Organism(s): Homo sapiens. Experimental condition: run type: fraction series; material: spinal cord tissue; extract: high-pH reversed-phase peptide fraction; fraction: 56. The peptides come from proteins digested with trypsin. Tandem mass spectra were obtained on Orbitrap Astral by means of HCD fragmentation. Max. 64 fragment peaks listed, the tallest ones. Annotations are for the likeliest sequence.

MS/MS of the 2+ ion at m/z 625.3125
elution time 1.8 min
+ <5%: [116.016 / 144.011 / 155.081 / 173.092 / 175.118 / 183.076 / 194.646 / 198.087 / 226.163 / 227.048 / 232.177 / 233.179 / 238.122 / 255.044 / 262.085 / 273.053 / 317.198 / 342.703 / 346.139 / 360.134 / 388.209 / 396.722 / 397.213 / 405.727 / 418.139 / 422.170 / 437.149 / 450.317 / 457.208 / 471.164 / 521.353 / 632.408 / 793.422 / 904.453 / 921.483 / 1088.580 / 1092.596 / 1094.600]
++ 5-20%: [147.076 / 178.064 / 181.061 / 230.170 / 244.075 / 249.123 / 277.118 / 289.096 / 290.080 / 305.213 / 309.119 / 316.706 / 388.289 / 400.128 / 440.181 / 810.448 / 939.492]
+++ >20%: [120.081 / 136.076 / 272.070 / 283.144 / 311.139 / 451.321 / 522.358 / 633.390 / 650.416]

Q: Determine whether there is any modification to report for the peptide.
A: Yes, the peptide is modified: carbamidomethylation on C4 and a TMTpro tag on K7.

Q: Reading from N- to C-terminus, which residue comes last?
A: The residue is lysine (K).

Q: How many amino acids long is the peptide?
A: A total of 7 residues.

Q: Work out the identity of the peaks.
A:
| m/z | ion |
|---|---|
| 451.321 | y_1 +K[TMTpro] |
| 522.358 | y_2 +A |
| 650.416 | y_3 +Q |
| 810.448 | y_4 +C[Carbamidomethyl] |
| 405.727 | y_4²⁺ |
| 939.492 | y_5 +E |
| 311.139 | b_2 +YF |
| 440.181 | b_3 +E |
| 632.408 | y_3-H2O |
| 633.390 | y_3-NH3 |
| 793.422 | y_4-NH3 |
| 397.213 | y_4-NH3²⁺ |
| 921.483 | y_5-H2O |
| 422.170 | b_3-H2O |
| 283.144 | a_2 |
| 249.123 | int(FE-CO) |
| 262.085 | int(EC[Carbamidomethyl]-CO) |
| 272.070 | int(EC[Carbamidomethyl]-H2O) |
| 277.118 | int(FE) |
| 289.096 | int(C[Carbamidomethyl]Q) |
| 290.080 | int(EC[Carbamidomethyl]) |
| 360.134 | int(C[Carbamidomethyl]QA) |
| 400.128 | int(EC[Carbamidomethyl]Q-H2O) |
| 418.139 | int(EC[Carbamidomethyl]Q) |
| 437.149 | int(FEC[Carbamidomethyl]) |
| 120.081 | imm F |
| 136.076 | imm Y |
| 305.213 | tag ion |

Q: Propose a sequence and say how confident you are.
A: YFEC[Carbamidomethyl]QAK[TMTpro]
Probability: 0.98
Could also be: none close

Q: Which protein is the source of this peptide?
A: Tubulin-folding cofactor B (TBCB, Q99426), residues 213 to 219.

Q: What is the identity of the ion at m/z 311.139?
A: Assignment for m/z 311.139: b_2, i.e. the first 2 residues (YF), charge 1+.